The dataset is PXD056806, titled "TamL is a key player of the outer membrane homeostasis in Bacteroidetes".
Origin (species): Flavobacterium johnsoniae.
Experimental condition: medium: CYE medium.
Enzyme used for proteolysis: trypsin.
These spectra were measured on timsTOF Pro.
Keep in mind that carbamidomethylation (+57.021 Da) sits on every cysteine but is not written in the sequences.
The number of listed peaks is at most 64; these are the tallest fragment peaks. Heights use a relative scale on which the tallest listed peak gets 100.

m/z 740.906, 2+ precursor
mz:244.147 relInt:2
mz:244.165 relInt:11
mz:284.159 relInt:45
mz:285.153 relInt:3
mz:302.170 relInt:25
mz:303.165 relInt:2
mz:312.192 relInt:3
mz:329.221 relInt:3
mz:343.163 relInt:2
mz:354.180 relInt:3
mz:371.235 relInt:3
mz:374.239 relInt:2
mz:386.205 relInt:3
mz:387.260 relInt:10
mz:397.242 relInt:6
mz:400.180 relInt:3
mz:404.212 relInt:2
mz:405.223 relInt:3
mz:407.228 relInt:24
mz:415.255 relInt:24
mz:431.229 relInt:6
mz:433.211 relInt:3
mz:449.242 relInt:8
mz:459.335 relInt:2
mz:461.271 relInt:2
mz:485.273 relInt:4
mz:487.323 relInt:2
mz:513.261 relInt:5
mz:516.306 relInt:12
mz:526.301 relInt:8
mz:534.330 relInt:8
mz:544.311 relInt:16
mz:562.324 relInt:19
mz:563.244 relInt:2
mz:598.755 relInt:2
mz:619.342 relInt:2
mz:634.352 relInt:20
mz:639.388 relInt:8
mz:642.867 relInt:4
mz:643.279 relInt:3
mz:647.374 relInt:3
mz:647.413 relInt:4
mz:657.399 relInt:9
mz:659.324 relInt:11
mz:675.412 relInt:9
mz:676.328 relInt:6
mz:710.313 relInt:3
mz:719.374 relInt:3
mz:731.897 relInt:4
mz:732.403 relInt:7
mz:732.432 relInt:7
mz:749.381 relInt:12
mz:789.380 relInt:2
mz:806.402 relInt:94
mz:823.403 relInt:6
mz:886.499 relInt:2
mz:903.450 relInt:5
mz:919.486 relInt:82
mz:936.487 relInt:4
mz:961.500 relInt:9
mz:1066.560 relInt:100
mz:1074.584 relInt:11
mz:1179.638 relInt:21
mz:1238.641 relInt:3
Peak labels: 1066.56 y(9) | 806.40 y(7) | 919.49 y(8) | 284.16 b(3)-H2O | 302.17 b(3) | 415.26 b(4) | 407.23 y(3) | 1179.64 y(10) | 634.35 y(5) | 562.32 b(5) | 544.31 b(5)-H2O | 749.38 y(6) | 244.17 y(2) | 1074.58 b(10) | 387.26 a(4) | 675.41 b(6) | 657.40 b(6)-H2O | 961.50 b(9) | 534.33 a(5) | 732.43 b(7) | 397.24 b(4)-H2O | 647.41 a(6) | 731.90 precursor-H2O²⁺ | 433.21 internal FLGD | 400.18 internal LGDN | 789.38 y(7)-NH3 | 487.32 internal LIFL | 343.16 internal DNI
Leading candidate: STLIFLGDNIYPK 50%; STLLFLGDNIYPK 50%
The sequence fits with Ile and with Leu.
Precursor neutral mass: 1479.797 Da